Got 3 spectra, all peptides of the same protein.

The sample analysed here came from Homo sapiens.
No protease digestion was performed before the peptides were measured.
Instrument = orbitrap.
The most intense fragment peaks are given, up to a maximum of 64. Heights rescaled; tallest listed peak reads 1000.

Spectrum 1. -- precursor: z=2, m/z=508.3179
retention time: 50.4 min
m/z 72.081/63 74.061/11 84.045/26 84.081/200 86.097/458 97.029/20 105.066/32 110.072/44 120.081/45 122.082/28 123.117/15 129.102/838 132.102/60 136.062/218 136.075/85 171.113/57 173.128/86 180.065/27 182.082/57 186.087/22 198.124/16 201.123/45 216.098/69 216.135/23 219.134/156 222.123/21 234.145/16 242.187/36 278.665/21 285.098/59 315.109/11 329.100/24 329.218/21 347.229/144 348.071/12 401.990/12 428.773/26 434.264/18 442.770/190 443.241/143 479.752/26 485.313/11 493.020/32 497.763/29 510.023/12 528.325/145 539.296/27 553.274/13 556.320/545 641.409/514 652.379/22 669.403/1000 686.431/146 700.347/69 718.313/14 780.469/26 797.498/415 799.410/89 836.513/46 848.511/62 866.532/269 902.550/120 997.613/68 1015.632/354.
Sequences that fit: {"RASQLIKSI": 0.99}
Labelled peaks: [(84.045, "imm. Q-NH3"), (84.081, "imm. K-NH3"), (86.097, "imm. L/I"), (132.102, "y1"), (198.124, "internal-KS-H2O"), (201.123, "y2-H2O"), (216.098, "internal-SQ"), (216.135, "internal-KS"), (219.134, "y2"), (222.123, "b4^2"), (242.187, "internal-IK"), (278.665, "b5^2"), (329.218, "y3-H2O"), (347.229, "y3"), (442.770, "b8^2"), (528.325, "a5"), (539.296, "b5-NH3"), (556.320, "b5"), (641.409, "a6"), (652.379, "b6-NH3"), (669.403, "b6"), (780.469, "b7-NH3"), (797.498, "b7"), (1015.632, "p")]

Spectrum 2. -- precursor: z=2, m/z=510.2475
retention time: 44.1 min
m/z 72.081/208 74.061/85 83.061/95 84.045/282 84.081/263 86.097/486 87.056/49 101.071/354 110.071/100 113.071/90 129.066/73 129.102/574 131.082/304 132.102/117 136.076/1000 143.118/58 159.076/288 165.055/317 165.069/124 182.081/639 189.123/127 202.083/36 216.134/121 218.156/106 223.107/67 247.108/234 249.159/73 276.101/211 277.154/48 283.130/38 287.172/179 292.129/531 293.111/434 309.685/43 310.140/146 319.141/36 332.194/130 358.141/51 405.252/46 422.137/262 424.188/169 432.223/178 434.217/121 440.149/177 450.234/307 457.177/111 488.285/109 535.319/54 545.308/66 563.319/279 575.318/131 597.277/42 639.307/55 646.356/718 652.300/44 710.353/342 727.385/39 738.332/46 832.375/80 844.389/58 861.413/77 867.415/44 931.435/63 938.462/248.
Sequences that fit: {"ASKYIM[Oxidation]QY": 0.99}
Labelled peaks: [(84.045, "imm. Q-NH3"), (84.081, "imm. K-NH3"), (86.097, "imm. L/I"), (101.071, "imm. Q"), (131.082, "a2"), (136.076, "imm. Y"), (159.076, "b2"), (182.081, "y1"), (216.134, "internal-SK"), (249.159, "internal-YI-CO"), (276.101, "internal-M[Oxidation]Q"), (277.154, "internal-YI"), (287.172, "b3"), (292.129, "y2-H2O"), (293.111, "y2-NH3"), (310.140, "y2"), (405.252, "internal-KYI"), (424.188, "internal-YIM[Oxidation]"), (432.223, "b4-H2O"), (440.149, "y3-NH3"), (450.234, "b4"), (457.177, "y3"), (545.308, "b5-H2O"), (563.319, "b5"), (646.356, "b6-CH4SO"), (710.353, "b6"), (844.389, "y6-NH3"), (861.413, "y6")]

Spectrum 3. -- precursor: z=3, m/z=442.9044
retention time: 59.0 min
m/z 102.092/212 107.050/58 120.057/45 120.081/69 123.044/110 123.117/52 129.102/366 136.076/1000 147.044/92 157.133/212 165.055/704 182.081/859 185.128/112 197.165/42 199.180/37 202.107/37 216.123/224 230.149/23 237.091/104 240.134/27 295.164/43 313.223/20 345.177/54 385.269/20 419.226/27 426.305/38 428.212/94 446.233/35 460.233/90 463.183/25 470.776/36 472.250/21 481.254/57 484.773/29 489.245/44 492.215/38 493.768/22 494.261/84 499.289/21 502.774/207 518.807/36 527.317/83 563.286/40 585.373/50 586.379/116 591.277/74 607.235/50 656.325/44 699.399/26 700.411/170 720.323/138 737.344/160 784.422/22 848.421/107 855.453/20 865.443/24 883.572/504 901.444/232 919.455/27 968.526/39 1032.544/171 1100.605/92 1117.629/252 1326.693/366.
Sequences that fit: {"KTDM[Oxidation]VEKALLY": 0.99}
Labelled peaks: [(136.076, "imm. Y"), (182.081, "y1"), (230.149, "b2"), (295.164, "y2"), (313.223, "internal-KAL"), (345.177, "b3"), (426.305, "internal-KALL"), (428.212, "b4-CH4SO"), (460.233, "b8^2"), (463.183, "internal-TDM[Oxidation]V"), (492.215, "b4"), (563.286, "a5"), (591.277, "b5"), (656.325, "b6-CH4SO"), (720.323, "b6"), (784.422, "b7-CH4SO"), (848.421, "b7"), (855.453, "b8-CH4SO"), (901.444, "b8-H2O"), (919.455, "b8"), (1032.544, "b9"), (1326.693, "p")]

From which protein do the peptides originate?
Unconventional myosin-Id (MYO1D, O94832).

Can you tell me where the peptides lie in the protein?
ASKYIMQY (111-118), KTDMVEKALLY (307-317), RASQLIKSI (784-792).

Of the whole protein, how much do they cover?
3%, that is 28 of 1006 residues.